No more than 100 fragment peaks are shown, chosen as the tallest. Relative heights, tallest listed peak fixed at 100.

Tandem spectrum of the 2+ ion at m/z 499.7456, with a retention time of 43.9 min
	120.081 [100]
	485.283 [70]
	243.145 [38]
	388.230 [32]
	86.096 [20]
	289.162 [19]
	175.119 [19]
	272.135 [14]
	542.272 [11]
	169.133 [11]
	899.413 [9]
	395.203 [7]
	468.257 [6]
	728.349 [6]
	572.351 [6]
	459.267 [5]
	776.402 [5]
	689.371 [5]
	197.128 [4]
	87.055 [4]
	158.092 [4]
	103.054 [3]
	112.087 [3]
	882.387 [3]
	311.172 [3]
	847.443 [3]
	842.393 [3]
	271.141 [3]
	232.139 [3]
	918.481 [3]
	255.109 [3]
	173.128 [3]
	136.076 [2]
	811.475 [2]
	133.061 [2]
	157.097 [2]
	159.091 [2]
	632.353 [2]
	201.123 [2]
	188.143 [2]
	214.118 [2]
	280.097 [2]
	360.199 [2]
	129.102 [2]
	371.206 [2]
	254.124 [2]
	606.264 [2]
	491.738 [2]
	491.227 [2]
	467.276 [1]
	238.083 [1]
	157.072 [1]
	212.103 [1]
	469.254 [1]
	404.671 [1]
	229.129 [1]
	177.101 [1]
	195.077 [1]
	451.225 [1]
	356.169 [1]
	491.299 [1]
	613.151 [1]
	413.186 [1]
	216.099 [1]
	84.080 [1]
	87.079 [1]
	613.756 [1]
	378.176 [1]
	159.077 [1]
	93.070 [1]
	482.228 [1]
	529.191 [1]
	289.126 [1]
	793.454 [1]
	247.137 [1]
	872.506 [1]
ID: VGNWFYGR (confidence 99%)
Modified residues: none
Theoretical neutral mass: 997.4770 Da
Precursor mass error: -0.4 ppm
Cleavages seen: 7 of 7
Specificity: one end was not made by the enzyme
Labelled peaks: 175.119 y1, 232.139 y2, 395.203 y3, 542.272 y4, 728.349 y5, 842.393 y6, 899.413 y7, 157.097 b2, 271.141 b3, 158.092 y1-NH3, 378.176 y3-NH3, 356.169 y5-NH3++, 413.186 y6-NH3++, 882.387 y7-NH3, 129.102 a2, 243.145 a3, 491.227 precursor-NH3++, 87.055 immonium N, 112.087 immonium R-NH3, 120.081 immonium F, 136.076 immonium Y, 159.091 immonium W

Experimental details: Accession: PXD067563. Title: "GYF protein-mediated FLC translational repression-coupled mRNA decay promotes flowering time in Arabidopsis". Species sampled: Arabidopsis thaliana. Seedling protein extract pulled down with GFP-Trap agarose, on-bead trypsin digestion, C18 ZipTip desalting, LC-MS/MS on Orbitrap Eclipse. Conditions of this sample: material: seedlings; time: 1 week old; genotype: wild type; treatment: GFP-Trap pull-down; extract: GFP-Trap immunoprecipitate, on-bead digest. Peptides were produced with trypsin as the protease. MS/MS on Orbitrap Eclipse, fragmentation by HCD.